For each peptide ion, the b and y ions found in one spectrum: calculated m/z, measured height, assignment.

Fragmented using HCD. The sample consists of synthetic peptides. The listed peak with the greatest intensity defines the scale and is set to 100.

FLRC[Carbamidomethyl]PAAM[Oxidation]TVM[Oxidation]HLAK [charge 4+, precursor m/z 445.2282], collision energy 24
mass=147.11, height=33 [y1]; mass=218.15, height=23 [y2]; mass=261.16, height=14 [b2];
mass=289.15, height=34 [b4^2+]; mass=308.17, height=5 [y5^2+]; mass=337.68, height=48 [b5^2+];
mass=345.18, height=9 [y9^3+]; mass=357.70, height=5 [y6^2+]; mass=373.19, height=52 [b6^2+];
mass=401.21, height=19 [y11^3+]; mass=408.23, height=22 [y7^2+]; mass=408.71, height=13 [b7^2+];
mass=417.26, height=6 [b3]; mass=468.29, height=10 [y4]; mass=481.74, height=36 [y8^2+];
mass=483.23, height=4 [b12^3+]; mass=506.58, height=54 [y13^3+]; mass=517.26, height=100 [y9^2+];
mass=532.75, height=6 [b9^2+]; mass=544.28, height=56 [y14^3+]; mass=552.78, height=11 [y10^2+];
mass=577.29, height=51 [b4]; mass=601.31, height=23 [y11^2+]; mass=615.33, height=37 [y5];
mass=714.40, height=19 [y6]; mass=745.38, height=17 [b6]; mass=815.44, height=42 [y7]

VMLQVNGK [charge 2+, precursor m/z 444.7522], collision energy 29
mass=147.11, height=28 [y1]; mass=204.13, height=10 [y2]; mass=209.13, height=3 [y4^2+];
mass=231.12, height=34 [b2]; mass=318.18, height=27 [y3]; mass=417.25, height=42 [y4];
mass=472.26, height=2 [b4]; mass=545.30, height=24 [y5]; mass=658.39, height=100 [y6];
mass=789.43, height=47 [y7]

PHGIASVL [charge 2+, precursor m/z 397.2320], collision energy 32
mass=132.10, height=100 [y1]; mass=231.17, height=8 [y2]; mass=235.12, height=54 [b2];
mass=282.15, height=3 [b6^2+]; mass=292.14, height=26 [b3]; mass=405.22, height=25 [b4];
mass=476.26, height=23 [b5]; mass=563.29, height=56 [b6]; mass=662.36, height=8 [b7]

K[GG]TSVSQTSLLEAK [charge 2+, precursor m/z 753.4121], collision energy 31
mass=147.11, height=13 [y1]; mass=218.15, height=33 [y2]; mass=344.19, height=29 [b2];
mass=347.19, height=21 [y3]; mass=431.22, height=15 [b3]; mass=460.28, height=23 [y4];
mass=523.78, height=2 [b9^2+]; mass=530.29, height=24 [b4]; mass=573.36, height=10 [y5];
mass=617.33, height=6 [b5]; mass=660.39, height=17 [y6]; mass=745.38, height=7 [b6];
mass=761.44, height=25 [y7]; mass=846.43, height=4 [b7]; mass=889.50, height=16 [y8];
mass=933.46, height=5 [b8]; mass=976.53, height=89 [y9]; mass=1046.55, height=11 [b9];
mass=1075.60, height=30 [y10]; mass=1159.63, height=6 [b10]; mass=1162.63, height=100 [y11];
mass=1263.68, height=31 [y12]; mass=1288.67, height=5 [b11]; mass=1359.71, height=2 [b12]

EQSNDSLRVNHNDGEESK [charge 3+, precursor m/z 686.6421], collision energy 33
mass=147.11, height=9 [y1]; mass=234.14, height=32 [y2]; mass=258.11, height=13 [b2];
mass=363.19, height=7 [y3]; mass=458.19, height=8 [y8^2+]; mass=515.22, height=2 [y9^2+];
mass=549.25, height=20 [y5]; mass=572.27, height=2 [b10^2+]; mass=642.80, height=9 [y11^2+];
mass=664.28, height=9 [y6]; mass=699.34, height=8 [y12^2+]; mass=742.86, height=28 [y13^2+];
mass=755.34, height=2 [b13^2+]; mass=778.32, height=16 [y7]; mass=800.37, height=20 [y14^2+];
mass=848.37, height=4 [b15^2+]; mass=857.39, height=25 [y15^2+]; mass=900.91, height=100 [y16^2+];
mass=915.38, height=9 [y8]; mass=956.41, height=10 [b17^2+]; mass=1029.42, height=3 [y9];
mass=1128.49, height=2 [y10]; mass=1143.54, height=2 [b10]

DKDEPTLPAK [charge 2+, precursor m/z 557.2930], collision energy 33
mass=147.11, height=30 [y1]; mass=218.15, height=12 [y2]; mass=244.13, height=18 [b2];
mass=315.20, height=100 [y3]; mass=359.16, height=17 [b3]; mass=428.29, height=8 [y4];
mass=448.72, height=1 [b8^2+]; mass=488.20, height=13 [b4]; mass=499.78, height=17 [y9^2+];
mass=529.33, height=3 [y5]; mass=626.39, height=54 [y6]; mass=686.30, height=3 [b6];
mass=755.43, height=16 [y7]; mass=799.38, height=15 [b7]; mass=870.46, height=58 [y8];
mass=967.47, height=4 [b9]

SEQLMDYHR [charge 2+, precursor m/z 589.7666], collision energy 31
mass=175.12, height=24 [y1]; mass=217.08, height=40 [b2]; mass=312.18, height=12 [y2];
mass=345.14, height=47 [b3]; mass=361.16, height=4 [y5^2+]; mass=417.70, height=2 [y6^2+];
mass=458.22, height=13 [b4]; mass=475.24, height=48 [y3]; mass=481.73, height=8 [y7^2+];
mass=546.25, height=1 [y8^2+]; mass=590.27, height=64 [y4]; mass=704.29, height=5 [b6];
mass=721.31, height=100 [y5]; mass=834.39, height=84 [y6]; mass=962.45, height=42 [y7]

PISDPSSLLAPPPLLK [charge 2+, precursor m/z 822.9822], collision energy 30
mass=147.11, height=3 [y1]; mass=211.14, height=24 [b2]; mass=260.20, height=5 [y2];
mass=298.18, height=9 [b3]; mass=413.20, height=45 [b4]; mass=470.33, height=6 [y4];
mass=510.26, height=2 [b5]; mass=567.39, height=13 [y5]; mass=597.29, height=2 [b6];
mass=616.88, height=3 [y12^2+]; mass=664.44, height=100 [y6]; mass=684.32, height=5 [b7];
mass=735.48, height=25 [y7]; mass=797.40, height=8 [b8]; mass=848.56, height=13 [y8];
mass=910.49, height=6 [b9]; mass=961.64, height=6 [y9]; mass=981.53, height=17 [b10];
mass=1048.68, height=5 [y10]; mass=1135.71, height=4 [y11]; mass=1232.76, height=35 [y12];
mass=1347.79, height=5 [y13]; mass=1434.82, height=19 [y14]

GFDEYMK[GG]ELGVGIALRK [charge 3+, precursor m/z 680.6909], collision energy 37
mass=147.11, height=5 [y1]; mass=205.10, height=26 [b2]; mass=300.71, height=2 [y5^2+];
mass=303.21, height=6 [y2]; mass=320.12, height=25 [b3]; mass=329.22, height=7 [y6^2+];
mass=378.76, height=2 [y7^2+]; mass=407.27, height=2 [y8^2+]; mass=416.30, height=10 [y3];
mass=449.17, height=7 [b4]; mass=463.81, height=3 [y9^2+]; mass=487.34, height=43 [y4];
mass=600.42, height=12 [y5]; mass=612.23, height=4 [b5]; mass=649.40, height=10 [y11^2+];
mass=657.44, height=100 [y6]; mass=714.92, height=7 [y12^2+]; mass=743.27, height=3 [b6];
mass=756.51, height=18 [y7]; mass=813.53, height=71 [y8]; mass=918.49, height=2 [y15^2+];
mass=926.61, height=31 [y9]; mass=985.41, height=2 [b7]; mass=1055.66, height=29 [y10];
mass=1114.45, height=1 [b8]; mass=1297.80, height=7 [y11]; mass=1428.84, height=2 [y12]

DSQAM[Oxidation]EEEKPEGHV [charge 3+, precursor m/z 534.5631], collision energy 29
mass=203.07, height=21 [b2]; mass=255.15, height=7 [y2]; mass=269.63, height=3 [y5^2+];
mass=312.17, height=9 [y3]; mass=331.12, height=7 [b3]; mass=333.68, height=5 [y6^2+];
mass=402.16, height=3 [b4]; mass=462.72, height=6 [y8^2+]; mass=527.25, height=15 [y9^2+];
mass=538.26, height=47 [y5]; mass=600.76, height=37 [y10^2+]; mass=636.28, height=100 [y11^2+];
mass=666.36, height=14 [y6]; mass=700.31, height=15 [y12^2+]; mass=743.83, height=4 [y13^2+];
mass=795.40, height=6 [y7]; mass=924.44, height=5 [y8]; mass=1053.48, height=11 [y9]

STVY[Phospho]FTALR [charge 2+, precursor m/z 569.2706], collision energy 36
mass=175.12, height=24 [y1]; mass=189.09, height=18 [b2]; mass=288.16, height=1 [b3];
mass=288.20, height=10 [y2]; mass=359.24, height=17 [y3]; mass=460.29, height=27 [y4];
mass=475.23, height=10 [y7^2+]; mass=531.19, height=2 [b4]; mass=607.36, height=61 [y5];
mass=850.39, height=100 [y6]; mass=949.45, height=34 [y7]